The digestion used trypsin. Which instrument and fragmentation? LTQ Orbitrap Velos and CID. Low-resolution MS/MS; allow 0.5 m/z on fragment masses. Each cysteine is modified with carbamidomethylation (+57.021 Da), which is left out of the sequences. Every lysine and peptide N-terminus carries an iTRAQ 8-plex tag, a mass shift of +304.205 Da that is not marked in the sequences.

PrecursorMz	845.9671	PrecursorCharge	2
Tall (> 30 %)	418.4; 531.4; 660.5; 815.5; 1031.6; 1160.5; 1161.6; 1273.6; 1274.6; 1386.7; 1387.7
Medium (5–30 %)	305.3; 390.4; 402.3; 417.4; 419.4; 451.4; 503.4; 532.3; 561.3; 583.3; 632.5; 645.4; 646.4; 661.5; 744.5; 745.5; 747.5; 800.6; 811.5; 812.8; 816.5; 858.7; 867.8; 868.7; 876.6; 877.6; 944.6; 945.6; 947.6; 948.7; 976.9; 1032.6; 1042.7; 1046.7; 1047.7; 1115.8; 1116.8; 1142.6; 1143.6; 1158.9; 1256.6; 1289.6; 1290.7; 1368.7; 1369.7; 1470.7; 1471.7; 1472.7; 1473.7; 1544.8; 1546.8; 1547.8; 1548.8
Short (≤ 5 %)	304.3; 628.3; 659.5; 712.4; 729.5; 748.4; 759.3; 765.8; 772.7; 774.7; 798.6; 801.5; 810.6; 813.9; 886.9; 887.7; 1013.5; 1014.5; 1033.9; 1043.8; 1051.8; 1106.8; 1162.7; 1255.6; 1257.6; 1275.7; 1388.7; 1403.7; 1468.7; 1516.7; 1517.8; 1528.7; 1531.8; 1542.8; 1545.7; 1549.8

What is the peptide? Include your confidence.
LLESEAVNENLR - 0.99

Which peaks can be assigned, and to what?
402.3 y3, 531.4 y4, 645.4 y5, 744.5 y6, 815.5 y7, 944.6 y8, 1031.6 y9, 1160.5 y10, 1273.6 y11, 418.4 b1, 660.5 b3, 747.5 b4, 876.6 b5, 947.6 b6, 1046.7 b7, 1403.7 b10, 1013.5 y9-H2O, 1014.5 y9-NH3, 1142.6 y10-H2O, 1256.6 y11-NH3, 729.5 b4-H2O, 858.7 b5-H2O, 390.4 a1, 503.4 a2, 632.5 a3, 419.4 b1+i, 532.3 y4+i, 646.4 y5+i, 661.5 b3+i, 745.5 y6+i, 748.4 b4+i, 816.5 y7+i, 877.6 b5+i, 945.6 y8+i, 948.7 b6+i, 1032.6 y9+i, 1047.7 b7+i, 1161.6 y10+i, 1257.6 y11-NH3+i, 1274.6 y11+i

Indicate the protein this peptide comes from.
Kinesin-like protein KIF21A (Kif21a, D3ZCG2, Rattus norvegicus), residues 493 to 504; number of other genes with the same peptide: 1.